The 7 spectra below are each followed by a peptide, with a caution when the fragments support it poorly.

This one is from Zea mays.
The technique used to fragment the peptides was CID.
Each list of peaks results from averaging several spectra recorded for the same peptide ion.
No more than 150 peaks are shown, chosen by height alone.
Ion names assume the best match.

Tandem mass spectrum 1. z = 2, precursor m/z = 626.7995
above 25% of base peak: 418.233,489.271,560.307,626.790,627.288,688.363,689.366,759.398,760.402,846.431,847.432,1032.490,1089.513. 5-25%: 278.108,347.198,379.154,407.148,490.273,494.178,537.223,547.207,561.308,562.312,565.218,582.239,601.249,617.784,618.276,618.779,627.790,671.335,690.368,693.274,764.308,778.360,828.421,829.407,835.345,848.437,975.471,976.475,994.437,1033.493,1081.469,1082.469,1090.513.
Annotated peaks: 347.20 y3+ +ATR, 418.23 y4+ +A, 489.27 y5+ +A, 560.31 y6+ +A, 688.36 y7+ +Q, 759.40 y8+ +A, 846.43 y9+ +S, 975.47 y10+ +E, 1032.49 y11+ +G, 1089.51 y12+ +G, 278.11 b3+ +YGG, 407.15 b4+ +E, 494.18 b5+ +S, 565.22 b6+ +A, 693.27 b7+ +Q, 764.31 b8+ +A, 835.35 b9+ +A, 671.34 y7-NH3+, 828.42 y9-H2O+, 829.41 y9-NH3+, 547.21 b6-H2O+, 379.15 a4+, 537.22 a6+, 617.78 prec-H2O++, 618.28 prec-NH3++, 626.79 prec++, 490.27 y5+ M+1, 561.31 y6+ M+1, 562.31 y6+ M+2, 618.78 prec-NH3++ M+1, 627.29 prec++ M+1, 627.79 prec++ M+2, 689.37 y7+ M+1, 690.37 y7+ M+2, 760.40 y8+ M+1, 847.43 y9+ M+1, 848.44 y9+ M+2, 976.48 y10+ M+1, 1033.49 y11+ M+1, 1090.51 y12+ M+1
Best match: YGGESAQAAAATR
Confidence in the match: 99%

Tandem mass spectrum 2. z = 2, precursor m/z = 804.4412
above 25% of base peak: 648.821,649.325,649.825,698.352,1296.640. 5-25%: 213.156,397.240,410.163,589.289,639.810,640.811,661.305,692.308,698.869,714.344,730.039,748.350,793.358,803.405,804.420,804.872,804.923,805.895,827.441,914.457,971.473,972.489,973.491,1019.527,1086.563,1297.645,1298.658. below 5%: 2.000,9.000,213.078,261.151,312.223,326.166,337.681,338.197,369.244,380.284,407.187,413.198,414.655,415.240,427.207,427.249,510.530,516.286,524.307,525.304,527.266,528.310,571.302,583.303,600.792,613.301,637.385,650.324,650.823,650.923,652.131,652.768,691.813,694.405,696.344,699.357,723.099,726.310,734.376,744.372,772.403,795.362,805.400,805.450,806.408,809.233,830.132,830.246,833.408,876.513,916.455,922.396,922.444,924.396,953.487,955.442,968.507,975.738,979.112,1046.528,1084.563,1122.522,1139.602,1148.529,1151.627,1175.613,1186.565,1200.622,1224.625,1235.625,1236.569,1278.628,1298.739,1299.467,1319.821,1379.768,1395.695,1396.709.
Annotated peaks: 427.21 y3+ +HDR, 613.30 y5+ +SV, 714.34 y6+ +T, 827.44 y7+ +L, 914.46 y8+ +S, 971.47 y9+ +G, 1084.56 y10+ +L, 1296.64 y12+ +PD, 648.82 y12++, 1395.70 y13+ +V, 698.35 y13++, 213.16 b2+ +VL, 312.22 b3+ +V, 524.31 b5+ +PD, 637.39 b6+ +L, 694.41 b7+ +G, 410.16 y3-NH3+, 696.34 y6-H2O+, 953.49 y9-H2O+, 1278.63 y12-H2O+, 639.81 y12-H2O++, 876.51 b9-H2O+, 804.42 prec++, 326.17 int(PDL), 583.30 int(PDLGSL), 649.33 y12++ M+1, 649.83 y12++ M+2, 650.32 y12++ M+3, 804.92 prec++ M+1, 972.49 y9+ M+1, 973.49 y9+ M+2, 1297.65 y12+ M+1, 1298.66 y12+ M+2, 1396.71 y13+ M+1
Best match: VLVPDLGSLTSVHDR
Confidence in the match: 99%

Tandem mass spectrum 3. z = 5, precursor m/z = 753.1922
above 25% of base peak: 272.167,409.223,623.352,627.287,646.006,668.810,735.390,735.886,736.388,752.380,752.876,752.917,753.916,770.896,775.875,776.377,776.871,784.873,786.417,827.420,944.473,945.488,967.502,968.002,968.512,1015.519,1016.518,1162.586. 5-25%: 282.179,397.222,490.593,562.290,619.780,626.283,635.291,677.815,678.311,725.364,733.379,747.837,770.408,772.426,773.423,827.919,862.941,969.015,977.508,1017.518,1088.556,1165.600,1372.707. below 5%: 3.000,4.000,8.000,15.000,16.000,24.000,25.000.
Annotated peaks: 272.17 y2+ +PR, 409.22 y3+ +H, 623.35 y5+ +TL, 786.42 y6+ +Y, 944.47 y8+ +GT, 1015.52 y9+ +A, 1162.59 y10+ +F, 1372.71 y12+ +PL, 735.39 y13++ +P, 490.59 y13+++, 627.29 b11++, 677.82 b12++ +T, 784.87 b14++ +LT, 770.41 y14-NH3++, 827.42 y15-NH3++, 862.94 y16-NH3++, 967.50 y18-H2O++, 1088.56 y20-H2O++, 282.18 b3-H2O+, 668.81 b12-H2O++, 725.36 b13-H2O++, 775.88 b14-H2O++, 678.31 b12++ M+1, 735.89 y13++ M+1, 736.39 y13++ M+2, 776.38 b14-H2O++ M+1, 776.87 b14-H2O++ M+2, 827.92 y15-NH3++ M+1, 945.49 y8+ M+1, 968.00 y18-H2O++ M+1, 968.51 y18-H2O++ M+2, 969.02 y18-H2O++ M+3, 1016.52 y9+ M+1, 1017.52 y9+ M+2
Best match: VTVQNLC[+57.0215]SHDVTLTLEPLANSPPLFAGTYTLHPR
Confidence in the match: 90%

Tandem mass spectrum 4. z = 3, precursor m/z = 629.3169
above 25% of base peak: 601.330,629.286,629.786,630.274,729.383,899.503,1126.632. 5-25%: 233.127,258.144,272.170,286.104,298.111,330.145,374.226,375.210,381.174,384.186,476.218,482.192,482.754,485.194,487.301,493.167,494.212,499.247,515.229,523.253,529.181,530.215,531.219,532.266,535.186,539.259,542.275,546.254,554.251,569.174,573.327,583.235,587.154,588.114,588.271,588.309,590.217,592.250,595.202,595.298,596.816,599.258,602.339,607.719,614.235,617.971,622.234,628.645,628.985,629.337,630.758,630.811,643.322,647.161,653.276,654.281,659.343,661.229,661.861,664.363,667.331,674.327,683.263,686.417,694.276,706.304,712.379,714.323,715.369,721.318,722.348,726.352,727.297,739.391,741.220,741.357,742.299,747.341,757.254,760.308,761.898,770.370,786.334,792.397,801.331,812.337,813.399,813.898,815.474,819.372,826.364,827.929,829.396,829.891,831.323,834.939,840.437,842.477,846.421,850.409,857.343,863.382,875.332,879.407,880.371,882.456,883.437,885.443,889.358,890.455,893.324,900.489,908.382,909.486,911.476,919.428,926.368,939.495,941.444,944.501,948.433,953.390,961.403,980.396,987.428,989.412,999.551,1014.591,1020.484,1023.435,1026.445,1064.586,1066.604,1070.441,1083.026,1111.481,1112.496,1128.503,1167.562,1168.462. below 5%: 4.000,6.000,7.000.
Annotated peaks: 487.30 y4+, 601.33 y5+ +N, 729.38 y6+ +Q, 842.48 y7+ +L, 899.50 y8+ +G, 1126.63 y10+ +NL, 530.22 b6+, 760.31 b8+ +TE, 987.43 b10+ +NL, 712.38 y6-NH3+, 882.46 y8-NH3+, 770.37 y14-H2O++, 827.93 y16-NH3++, 885.44 y17-NH3++, 614.24 b7-NH3+, 742.30 b8-H2O+, 857.34 b9-NH3+, 1026.45 b11-H2O+, 531.22 b6+ M+1, 602.34 y5+ M+1
Best match: VDGGSNTENLGLQNIQAR
Confidence in the match: 90%

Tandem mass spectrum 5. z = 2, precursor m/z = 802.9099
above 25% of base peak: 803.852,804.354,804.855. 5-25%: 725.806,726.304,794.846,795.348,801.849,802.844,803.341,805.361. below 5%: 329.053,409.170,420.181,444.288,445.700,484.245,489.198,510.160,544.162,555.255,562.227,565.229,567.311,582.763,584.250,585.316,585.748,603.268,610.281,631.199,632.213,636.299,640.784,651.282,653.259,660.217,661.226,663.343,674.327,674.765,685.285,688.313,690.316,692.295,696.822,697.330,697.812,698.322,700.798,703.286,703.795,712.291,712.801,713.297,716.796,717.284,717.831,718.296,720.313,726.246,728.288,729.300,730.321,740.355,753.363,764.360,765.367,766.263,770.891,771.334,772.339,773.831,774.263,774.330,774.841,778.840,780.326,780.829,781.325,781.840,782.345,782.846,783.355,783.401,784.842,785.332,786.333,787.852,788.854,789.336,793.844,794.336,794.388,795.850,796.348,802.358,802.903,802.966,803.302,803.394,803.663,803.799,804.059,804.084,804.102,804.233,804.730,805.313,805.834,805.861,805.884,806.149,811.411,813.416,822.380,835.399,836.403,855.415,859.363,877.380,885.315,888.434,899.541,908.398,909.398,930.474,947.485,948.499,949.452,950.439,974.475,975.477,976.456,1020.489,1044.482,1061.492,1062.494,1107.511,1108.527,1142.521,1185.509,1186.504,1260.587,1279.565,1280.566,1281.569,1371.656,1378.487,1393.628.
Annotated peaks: 651.28 y6+, 764.36 y7+ +I, 835.40 y8+ +A, 949.45 y9+ +N, 1020.49 y10+ +A, 1107.51 y11+ +S, 582.76 y12++ +G, 1279.57 y13+ +N[+0.9840], 696.82 y14++ +I, 753.36 y15++ +L, 585.32 b6+, 688.31 y14-NH3++, 567.31 b6-H2O+, 794.39 prec-NH3++, 802.90 prec++, 697.33 y14++ M+1, 765.37 y7+ M+1, 1108.53 y11+ M+1, 1280.57 y13+ M+1, 1281.57 y13+ M+2
Best match: VLIN[+0.9840]GSANAIDNSSTK
Confidence in the match: 99%

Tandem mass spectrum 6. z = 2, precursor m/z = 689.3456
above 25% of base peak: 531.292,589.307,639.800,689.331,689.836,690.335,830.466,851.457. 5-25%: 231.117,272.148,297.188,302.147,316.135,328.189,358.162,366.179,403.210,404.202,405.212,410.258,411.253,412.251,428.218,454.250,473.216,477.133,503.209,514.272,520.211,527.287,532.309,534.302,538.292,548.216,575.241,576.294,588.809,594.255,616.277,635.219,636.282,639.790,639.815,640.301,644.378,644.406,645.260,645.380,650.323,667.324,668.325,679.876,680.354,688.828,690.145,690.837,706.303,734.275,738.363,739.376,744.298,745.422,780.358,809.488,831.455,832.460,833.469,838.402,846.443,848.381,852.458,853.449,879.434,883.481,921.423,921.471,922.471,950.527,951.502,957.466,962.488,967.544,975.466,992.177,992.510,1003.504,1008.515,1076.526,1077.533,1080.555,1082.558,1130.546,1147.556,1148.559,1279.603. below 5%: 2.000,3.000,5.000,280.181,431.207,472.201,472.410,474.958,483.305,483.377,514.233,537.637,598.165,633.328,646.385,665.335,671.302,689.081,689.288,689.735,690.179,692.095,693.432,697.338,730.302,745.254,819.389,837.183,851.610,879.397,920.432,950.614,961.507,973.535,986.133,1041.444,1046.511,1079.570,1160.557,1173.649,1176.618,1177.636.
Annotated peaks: 403.21 y3+ +PMR, 531.29 y4+ +K, 644.38 y5+ +L, 830.47 y6+ +W, 961.51 y7+ +M, 1076.53 y8+ +D, 1147.56 y9+ +A, 639.82 y10++ +M, 231.12 b2+ +VM, 302.15 b3+ +A, 548.22 b5+ +DM, 734.28 b6+ +W, 975.47 b8+ +LK, 514.27 y4-NH3+, 1130.55 y9-NH3+, 957.47 b8-H2O+, 706.30 a6+, 680.35 prec-H2O++, 689.33 prec++, 431.21 int(MWL), 645.38 y5+ M+1, 646.39 y5+ M+2, 689.84 prec++ M+1, 690.34 prec++ M+2, 690.84 prec++ M+3, 831.46 y6+ M+1, 832.46 y6+ M+2, 1077.53 y8+ M+1, 1148.56 y9+ M+1
Best match: VMADMWLKPMR
Confidence in the match: 99%

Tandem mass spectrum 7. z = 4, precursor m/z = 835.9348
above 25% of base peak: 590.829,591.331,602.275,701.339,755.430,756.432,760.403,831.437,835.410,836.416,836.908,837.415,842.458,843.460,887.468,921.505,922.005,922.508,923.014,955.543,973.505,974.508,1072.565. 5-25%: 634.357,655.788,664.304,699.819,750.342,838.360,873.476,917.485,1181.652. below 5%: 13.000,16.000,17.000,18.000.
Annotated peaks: 755.43 y8+, 842.46 y9+ +S, 955.54 y10+ +L, 590.83 y12++ +PQ, 921.51 y18++, 591.33 y12++ M+1, 756.43 y8+ M+1, 843.46 y9+ M+1, 922.01 y18++ M+1, 922.51 y18++ M+2, 923.01 y18++ M+3
Best match: VLSPAPSSDASSNNATPPAPLWPQLSPAGQAALK
Confidence in the match: 60%